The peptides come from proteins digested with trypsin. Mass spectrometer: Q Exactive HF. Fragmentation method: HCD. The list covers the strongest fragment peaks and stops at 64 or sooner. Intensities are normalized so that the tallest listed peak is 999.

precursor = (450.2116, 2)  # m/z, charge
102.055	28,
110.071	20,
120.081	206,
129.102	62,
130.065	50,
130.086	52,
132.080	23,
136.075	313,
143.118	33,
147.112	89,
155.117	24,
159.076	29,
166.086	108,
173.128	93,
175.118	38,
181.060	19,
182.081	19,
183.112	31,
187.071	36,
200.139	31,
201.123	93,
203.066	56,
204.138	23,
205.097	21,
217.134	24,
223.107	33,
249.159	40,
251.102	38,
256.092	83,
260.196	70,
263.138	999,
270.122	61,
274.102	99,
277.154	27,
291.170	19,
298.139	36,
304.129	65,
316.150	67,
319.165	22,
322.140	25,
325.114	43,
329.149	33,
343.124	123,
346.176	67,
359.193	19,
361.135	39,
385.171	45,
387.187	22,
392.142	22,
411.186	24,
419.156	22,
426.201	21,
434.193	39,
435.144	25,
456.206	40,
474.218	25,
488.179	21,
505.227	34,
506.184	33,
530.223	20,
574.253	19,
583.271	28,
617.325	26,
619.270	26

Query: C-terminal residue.
F (phenylalanine).

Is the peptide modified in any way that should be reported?
No.

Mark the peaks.
immonium F 120.081, immonium Y 136.075, internal AS 159.076, y1 166.086, a2 173.128, b2-H2O 183.112, internal DA 187.071, b2 201.123, internal SD 203.066, internal SY-CO 223.107, internal SY 251.102, internal SDA-H2O 256.092, y2 263.138, internal SDA 274.102, b3-H2O 298.139, internal ASY-H2O 304.129, b3 316.150, internal ASY 322.140, a4 359.193, internal SDAS 361.135, b4 387.187, y3 426.201, b5-H2O 456.206, b5 474.218, b6-H2O 619.270

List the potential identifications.
LSDASYPF
Conf.: 99%

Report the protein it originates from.
Peridinin-chlorophyll a-binding protein (PCP, A0A2U8YM09), residues 226 to 233.